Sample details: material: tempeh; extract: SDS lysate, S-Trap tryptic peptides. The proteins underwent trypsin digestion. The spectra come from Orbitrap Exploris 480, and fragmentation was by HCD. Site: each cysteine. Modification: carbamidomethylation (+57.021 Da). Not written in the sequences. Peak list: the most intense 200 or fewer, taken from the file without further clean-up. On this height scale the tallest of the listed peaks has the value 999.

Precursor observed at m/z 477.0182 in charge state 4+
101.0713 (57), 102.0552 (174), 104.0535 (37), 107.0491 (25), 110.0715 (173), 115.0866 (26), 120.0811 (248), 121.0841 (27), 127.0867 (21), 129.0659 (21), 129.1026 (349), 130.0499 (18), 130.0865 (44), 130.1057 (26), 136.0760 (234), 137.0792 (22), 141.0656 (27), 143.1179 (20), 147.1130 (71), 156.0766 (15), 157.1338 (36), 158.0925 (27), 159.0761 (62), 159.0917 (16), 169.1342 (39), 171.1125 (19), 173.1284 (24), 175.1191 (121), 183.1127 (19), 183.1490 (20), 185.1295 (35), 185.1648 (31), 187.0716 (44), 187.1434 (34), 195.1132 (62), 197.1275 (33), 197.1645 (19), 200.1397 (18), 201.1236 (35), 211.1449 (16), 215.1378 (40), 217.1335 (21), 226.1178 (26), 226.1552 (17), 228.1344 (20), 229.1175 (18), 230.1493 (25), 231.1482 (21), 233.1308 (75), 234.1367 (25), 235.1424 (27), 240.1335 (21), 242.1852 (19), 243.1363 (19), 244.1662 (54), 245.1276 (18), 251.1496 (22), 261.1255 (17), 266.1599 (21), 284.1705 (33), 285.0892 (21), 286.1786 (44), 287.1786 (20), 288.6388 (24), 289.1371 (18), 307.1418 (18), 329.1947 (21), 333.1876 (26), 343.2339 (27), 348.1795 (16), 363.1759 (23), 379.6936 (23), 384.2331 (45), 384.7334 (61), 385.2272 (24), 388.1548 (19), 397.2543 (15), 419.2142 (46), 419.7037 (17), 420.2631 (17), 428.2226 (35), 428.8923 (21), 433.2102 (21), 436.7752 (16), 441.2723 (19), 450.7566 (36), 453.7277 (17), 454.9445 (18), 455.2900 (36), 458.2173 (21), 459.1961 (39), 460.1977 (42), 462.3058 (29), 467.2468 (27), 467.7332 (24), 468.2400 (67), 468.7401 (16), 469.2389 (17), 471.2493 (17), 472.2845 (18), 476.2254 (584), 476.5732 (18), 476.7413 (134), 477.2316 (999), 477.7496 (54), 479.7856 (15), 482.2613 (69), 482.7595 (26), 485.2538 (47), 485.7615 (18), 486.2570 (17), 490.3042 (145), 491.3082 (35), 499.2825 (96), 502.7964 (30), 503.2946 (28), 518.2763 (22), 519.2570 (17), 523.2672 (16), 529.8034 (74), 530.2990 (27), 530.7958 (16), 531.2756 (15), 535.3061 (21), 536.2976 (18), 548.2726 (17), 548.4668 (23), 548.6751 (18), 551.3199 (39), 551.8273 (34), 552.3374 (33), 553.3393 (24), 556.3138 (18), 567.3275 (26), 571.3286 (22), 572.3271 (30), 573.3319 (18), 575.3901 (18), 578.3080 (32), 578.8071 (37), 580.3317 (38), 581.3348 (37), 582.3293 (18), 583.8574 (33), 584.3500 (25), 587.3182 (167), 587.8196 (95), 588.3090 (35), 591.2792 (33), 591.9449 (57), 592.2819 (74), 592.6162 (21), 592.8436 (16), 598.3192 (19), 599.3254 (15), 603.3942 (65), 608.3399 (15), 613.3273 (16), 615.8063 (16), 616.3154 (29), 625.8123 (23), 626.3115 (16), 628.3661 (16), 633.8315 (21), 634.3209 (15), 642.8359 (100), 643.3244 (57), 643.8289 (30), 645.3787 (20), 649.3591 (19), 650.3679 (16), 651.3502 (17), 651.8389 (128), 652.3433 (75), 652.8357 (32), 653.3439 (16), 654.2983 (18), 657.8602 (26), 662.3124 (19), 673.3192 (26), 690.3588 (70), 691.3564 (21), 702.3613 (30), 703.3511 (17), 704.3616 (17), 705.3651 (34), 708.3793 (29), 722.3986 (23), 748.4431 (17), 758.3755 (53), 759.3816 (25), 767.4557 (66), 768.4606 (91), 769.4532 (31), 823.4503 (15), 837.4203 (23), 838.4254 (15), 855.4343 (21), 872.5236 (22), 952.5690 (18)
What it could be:
  KITFLEDGETKFVLHK: 0.99
Mods: none
Calculated mass: 1904.0407 Da
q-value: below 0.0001
Precursor neutral mass: 1904.044 Da
Order taken from the database: K1-I2, G8-E9, T10-K11
What each peak is: 147.1130 (y1) | 284.1705 (y2) | 397.2543 (y3) | 215.1378 (y5+++) | 872.5236 (y7) | 436.7752 (y7++) | 529.8034 (y9++) | 587.3182 (y10++) | 651.8389 (y11++) | 708.3793 (y12++) | 242.1852 (b2) | 343.2339 (b3) | 490.3042 (b4) | 603.3942 (b5) | 705.3651 (b12++) | 129.1026 (y1-H2O) | 130.0865 (y1-NH3) | 266.1599 (y2-H2O) | 578.3080 (y10-H2O++) | 578.8071 (y10-NH3++) | 642.8359 (y11-H2O++) | 643.3244 (y11-NH3++) | 472.2845 (b4-H2O) | 462.3058 (a4) | 575.3901 (a5) | 102.0552 (Imm-E) | 110.0715 (Imm-H) | 120.0811 (Imm-F) | 121.0841 (Imm-F 13C) | 130.1057 (y1-H2O 13C) | 491.3082 (b4 13C) | 587.8196 (y10++ 13C) | 643.8289 (y11-NH3++ 13C) | 652.3433 (y11++ 13C)